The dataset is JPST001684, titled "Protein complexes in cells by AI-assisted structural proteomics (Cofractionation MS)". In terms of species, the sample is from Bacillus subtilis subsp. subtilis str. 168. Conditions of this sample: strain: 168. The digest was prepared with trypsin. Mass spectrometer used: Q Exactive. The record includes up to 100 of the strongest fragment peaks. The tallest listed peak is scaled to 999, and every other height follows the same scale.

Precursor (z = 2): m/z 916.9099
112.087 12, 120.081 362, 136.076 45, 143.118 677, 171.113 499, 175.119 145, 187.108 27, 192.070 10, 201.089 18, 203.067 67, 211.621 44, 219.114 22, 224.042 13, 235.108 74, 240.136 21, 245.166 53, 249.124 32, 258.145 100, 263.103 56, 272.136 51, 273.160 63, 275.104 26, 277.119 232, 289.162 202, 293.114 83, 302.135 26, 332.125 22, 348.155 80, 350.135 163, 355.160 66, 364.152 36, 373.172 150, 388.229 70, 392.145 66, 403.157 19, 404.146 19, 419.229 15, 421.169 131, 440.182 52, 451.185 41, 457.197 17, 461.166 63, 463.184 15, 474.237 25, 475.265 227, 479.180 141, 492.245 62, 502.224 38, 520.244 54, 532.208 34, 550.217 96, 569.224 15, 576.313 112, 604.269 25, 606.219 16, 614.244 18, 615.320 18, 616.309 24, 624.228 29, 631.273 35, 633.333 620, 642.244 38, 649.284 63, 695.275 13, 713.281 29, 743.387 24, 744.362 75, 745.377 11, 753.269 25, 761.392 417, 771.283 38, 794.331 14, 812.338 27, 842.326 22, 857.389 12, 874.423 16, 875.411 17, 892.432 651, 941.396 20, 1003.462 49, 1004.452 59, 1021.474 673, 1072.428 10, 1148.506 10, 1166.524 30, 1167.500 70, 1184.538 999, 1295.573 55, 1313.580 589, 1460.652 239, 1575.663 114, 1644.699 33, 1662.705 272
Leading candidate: AVSDFEYEMQGTSVNR
Est. probability: 99%
Chemical formula: C77H117N21O29S
Calculated monoisotopic mass: 1831.8047 Da
Mass error: +0.3 ppm
Matched intensity: 88%
Bonds covered: 14 of 15
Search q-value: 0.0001
Protein's organism: Bacillus subtilis
Measured neutral mass: 1831.805 Da
Order not shown by the fragments: A1-V2
Annotated peaks: R-NH3 immonium at 112.087, F immonium at 120.081, Y immonium at 136.076, a(2) at 143.118, b(2) at 171.113, y(1) at 175.119, VS internal at 187.108, SD internal at 203.067, DF-CO internal at 235.108, b(3)-H2O at 240.136, FE-CO internal at 249.124, b(3) at 258.145, DF internal at 263.103, y(2)-NH3 at 272.136, EY-H2O internal at 275.104, FE internal at 277.119, y(2) at 289.162, EY internal at 293.114, VSD internal at 302.135, SDF-H2O internal at 332.125, SDF internal at 350.135, b(4)-H2O at 355.160, b(4) at 373.172, y(3) at 388.229, DFE internal at 392.145, FEY internal at 440.182, y(4) at 475.265, SDFE internal at 479.180, a(5) at 492.245, b(5) at 520.244, FEYE internal at 569.224, y(5) at 576.313, y(6)-H2O at 615.320, y(6)-NH3 at 616.309, b(6)-H2O at 631.273, y(6) at 633.333, b(6) at 649.284, y(7)-H2O at 743.387, y(7)-NH3 at 744.362, y(7) at 761.392, b(7)-H2O at 794.331, y(8)-H2O at 874.423, y(8)-NH3 at 875.411, y(8) at 892.432, b(8) at 941.396, y(9)-H2O at 1003.462, y(9)-NH3 at 1004.452, y(9) at 1021.474, b(9) at 1072.428, y(10)-H2O at 1166.524, y(10) at 1184.538, y(11)-H2O at 1295.573, y(11) at 1313.580, y(12) at 1460.652, y(13) at 1575.663, y(14)-H2O at 1644.699, y(14) at 1662.705